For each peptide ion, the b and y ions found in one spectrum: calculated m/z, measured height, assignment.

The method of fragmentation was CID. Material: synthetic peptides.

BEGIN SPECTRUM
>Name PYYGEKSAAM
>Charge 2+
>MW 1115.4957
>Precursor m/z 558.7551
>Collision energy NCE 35
pico m/z 221.095, int. 60 <y2>
pico m/z 261.123, int. 400 <b2>
pico m/z 379.165, int. 20 <y4>
pico m/z 424.187, int. 170 <b3>
pico m/z 448.711, int. 20 <b8^2+>
pico m/z 481.208, int. 40 <b4>
pico m/z 484.230, int. 90 <b9^2+>
pico m/z 507.260, int. 80 <y5>
pico m/z 510.229, int. 30 <y9^2+>
pico m/z 610.251, int. 160 <b5>
pico m/z 636.302, int. 90 <y6>
pico m/z 693.324, int. 400 <y7>
pico m/z 738.346, int. 70 <b6>
pico m/z 825.378, int. 20 <b7>
pico m/z 856.387, int. 999 <y8>
pico m/z 896.415, int. 100 <b8>
pico m/z 967.452, int. 220 <b9>
pico m/z 1019.450, int. 120 <y9>
END SPECTRUM

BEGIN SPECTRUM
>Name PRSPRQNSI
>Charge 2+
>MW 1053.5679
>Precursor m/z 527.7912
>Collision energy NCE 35
pico m/z 219.134, int. 77 <y2>
pico m/z 254.161, int. 538 <b2>
pico m/z 297.677, int. 154 <b5^2+>
pico m/z 341.193, int. 154 <b3>
pico m/z 361.706, int. 154 <b6^2+>
pico m/z 418.728, int. 230 <b7^2+>
pico m/z 461.235, int. 154 <y4>
pico m/z 462.244, int. 999 <b8^2+>
pico m/z 479.265, int. 230 <y8^2+>
pico m/z 594.347, int. 307 <b5>
pico m/z 714.389, int. 384 <y6>
pico m/z 801.421, int. 845 <y7>
END SPECTRUM

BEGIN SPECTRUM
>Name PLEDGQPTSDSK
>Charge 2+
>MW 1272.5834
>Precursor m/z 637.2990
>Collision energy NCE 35
pico m/z 211.144, int. 178 <b2>
pico m/z 234.145, int. 274 <y2>
pico m/z 340.187, int. 178 <b3>
pico m/z 349.172, int. 68 <y3>
pico m/z 410.196, int. 14 <y8^2+>
pico m/z 436.204, int. 164 <y4>
pico m/z 455.214, int. 561 <b4>
pico m/z 512.235, int. 41 <b5>
pico m/z 532.231, int. 110 <y10^2+>
pico m/z 537.251, int. 96 <y5>
pico m/z 588.773, int. 233 <y11^2+>
pico m/z 640.294, int. 27 <b6>
pico m/z 737.346, int. 55 <b7>
pico m/z 762.363, int. 96 <y7>
pico m/z 819.384, int. 602 <y8>
pico m/z 838.394, int. 82 <b8>
pico m/z 925.426, int. 27 <b9>
pico m/z 934.411, int. 506 <y9>
pico m/z 1040.453, int. 561 <b10>
pico m/z 1063.454, int. 999 <y10>
pico m/z 1127.485, int. 55 <b11>
pico m/z 1176.538, int. 178 <y11>
END SPECTRUM

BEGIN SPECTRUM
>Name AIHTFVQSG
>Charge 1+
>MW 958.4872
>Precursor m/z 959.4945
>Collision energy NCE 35
pico m/z 322.187, int. 30 <b3>
pico m/z 423.235, int. 130 <b4>
pico m/z 537.267, int. 10 <y5>
pico m/z 570.303, int. 300 <b5>
pico m/z 638.314, int. 60 <y6>
pico m/z 669.372, int. 999 <b6>
pico m/z 775.373, int. 370 <y7>
pico m/z 797.430, int. 909 <b7>
pico m/z 884.462, int. 699 <b8>
pico m/z 888.457, int. 20 <y8>
END SPECTRUM

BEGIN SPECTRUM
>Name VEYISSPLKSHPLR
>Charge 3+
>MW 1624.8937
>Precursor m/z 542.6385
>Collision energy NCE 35
pico m/z 229.118, int. 100 <b2>
pico m/z 385.256, int. 40 <y3>
pico m/z 392.182, int. 50 <b3>
pico m/z 474.293, int. 30 <y8^2+>
pico m/z 505.266, int. 20 <b4>
pico m/z 517.809, int. 40 <y9^2+>
pico m/z 561.325, int. 130 <y10^2+>
pico m/z 609.347, int. 10 <y5>
pico m/z 617.867, int. 190 <y11^2+>
pico m/z 621.330, int. 40 <b11^2+>
pico m/z 699.399, int. 999 <y12^2+>
pico m/z 763.920, int. 110 <y13^2+>
END SPECTRUM

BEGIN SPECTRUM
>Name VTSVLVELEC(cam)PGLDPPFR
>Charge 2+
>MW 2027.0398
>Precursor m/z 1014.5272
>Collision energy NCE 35
pico m/z 500.308, int. 30 <b5>
pico m/z 516.293, int. 999 <y4>
pico m/z 599.376, int. 30 <b6>
pico m/z 631.320, int. 170 <y5>
pico m/z 728.419, int. 30 <b7>
pico m/z 744.404, int. 30 <y6>
pico m/z 801.425, int. 30 <y7>
pico m/z 821.419, int. 10 <y14^2+>
pico m/z 841.503, int. 50 <b8>
pico m/z 898.478, int. 809 <y8>
pico m/z 970.546, int. 160 <b9>
pico m/z 1058.509, int. 500 <y9>
pico m/z 1130.576, int. 270 <b10>
pico m/z 1187.551, int. 220 <y10>
pico m/z 1284.650, int. 20 <b12>
pico m/z 1300.635, int. 110 <y11>
pico m/z 1397.734, int. 170 <b13>
pico m/z 1429.678, int. 120 <y12>
pico m/z 1512.761, int. 380 <b14>
pico m/z 1528.746, int. 40 <y13>
pico m/z 1641.830, int. 10 <y14>
pico m/z 1853.935, int. 10 <b17>
END SPECTRUM

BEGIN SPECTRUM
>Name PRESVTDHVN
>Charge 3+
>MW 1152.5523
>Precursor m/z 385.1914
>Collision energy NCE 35
pico m/z 133.061, int. 133 <y1>
pico m/z 232.129, int. 53 <y2>
pico m/z 235.622, int. 146 <b4^2+>
pico m/z 254.161, int. 67 <b2>
pico m/z 285.156, int. 306 <b5^2+>
pico m/z 293.135, int. 426 <y5^2+>
pico m/z 335.680, int. 133 <b6^2+>
pico m/z 342.669, int. 53 <y6^2+>
pico m/z 369.188, int. 200 <y3>
pico m/z 393.193, int. 13 <b7^2+>
pico m/z 450.707, int. 13 <y8^2+>
pico m/z 461.723, int. 653 <b8^2+>
pico m/z 470.236, int. 533 <b4>
pico m/z 484.215, int. 266 <y4>
pico m/z 511.257, int. 386 <b9^2+>
pico m/z 528.757, int. 27 <y9^2+>
pico m/z 569.304, int. 360 <b5>
pico m/z 585.263, int. 999 <y5>
pico m/z 785.379, int. 27 <b7>
END SPECTRUM

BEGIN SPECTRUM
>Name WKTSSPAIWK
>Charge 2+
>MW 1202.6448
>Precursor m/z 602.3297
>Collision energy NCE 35
pico m/z 315.182, int. 210 <b2>
pico m/z 333.192, int. 80 <y2>
pico m/z 416.229, int. 50 <b3>
pico m/z 446.276, int. 10 <y3>
pico m/z 503.261, int. 10 <b4>
pico m/z 509.290, int. 100 <y9^2+>
pico m/z 590.293, int. 20 <b5>
pico m/z 614.366, int. 40 <y5>
pico m/z 701.398, int. 50 <y6>
pico m/z 788.430, int. 190 <y7>
pico m/z 871.467, int. 210 <b8>
pico m/z 889.478, int. 999 <y8>
pico m/z 1017.573, int. 20 <y9>
pico m/z 1057.547, int. 40 <b9>
END SPECTRUM

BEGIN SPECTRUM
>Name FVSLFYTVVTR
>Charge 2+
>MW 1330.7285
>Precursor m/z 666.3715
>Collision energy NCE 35
pico m/z 247.144, int. 240 <b2>
pico m/z 276.167, int. 170 <y2>
pico m/z 288.179, int. 20 <y5^2+>
pico m/z 334.176, int. 110 <b3>
pico m/z 369.711, int. 20 <y6^2+>
pico m/z 375.235, int. 300 <y3>
pico m/z 443.245, int. 40 <y7^2+>
pico m/z 447.260, int. 110 <b4>
pico m/z 474.303, int. 260 <y4>
pico m/z 499.787, int. 20 <y8^2+>
pico m/z 543.303, int. 110 <y9^2+>
pico m/z 575.351, int. 450 <y5>
pico m/z 592.837, int. 50 <y10^2+>
pico m/z 594.329, int. 330 <b5>
pico m/z 738.414, int. 959 <y6>
pico m/z 757.392, int. 120 <b6>
pico m/z 858.440, int. 120 <b7>
pico m/z 885.483, int. 909 <y7>
pico m/z 957.508, int. 120 <b8>
pico m/z 998.567, int. 170 <y8>
pico m/z 1056.576, int. 90 <b9>
pico m/z 1085.599, int. 999 <y9>
pico m/z 1157.624, int. 40 <b10>
pico m/z 1184.667, int. 50 <y10>
END SPECTRUM

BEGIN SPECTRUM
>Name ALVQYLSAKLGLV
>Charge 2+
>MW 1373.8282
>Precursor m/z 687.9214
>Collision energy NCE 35
pico m/z 231.170, int. 50 <y2>
pico m/z 284.197, int. 120 <b3>
pico m/z 288.192, int. 50 <y3>
pico m/z 401.276, int. 180 <y4>
pico m/z 412.255, int. 160 <b4>
pico m/z 482.297, int. 20 <y9^2+>
pico m/z 487.787, int. 40 <b9^2+>
pico m/z 529.371, int. 539 <y5>
pico m/z 544.329, int. 60 <b10^2+>
pico m/z 546.327, int. 150 <y10^2+>
pico m/z 572.840, int. 400 <b11^2+>
pico m/z 575.319, int. 360 <b5>
pico m/z 595.861, int. 569 <y11^2+>
pico m/z 600.408, int. 450 <y6>
pico m/z 629.382, int. 999 <b12^2+>
pico m/z 652.403, int. 150 <y12^2+>
pico m/z 775.435, int. 230 <b7>
pico m/z 800.524, int. 470 <y8>
pico m/z 846.472, int. 400 <b8>
pico m/z 963.587, int. 290 <y9>
pico m/z 974.567, int. 230 <b9>
pico m/z 1087.651, int. 250 <b10>
pico m/z 1091.646, int. 140 <y10>
pico m/z 1144.672, int. 350 <b11>
pico m/z 1190.714, int. 30 <y11>
pico m/z 1257.757, int. 90 <b12>
END SPECTRUM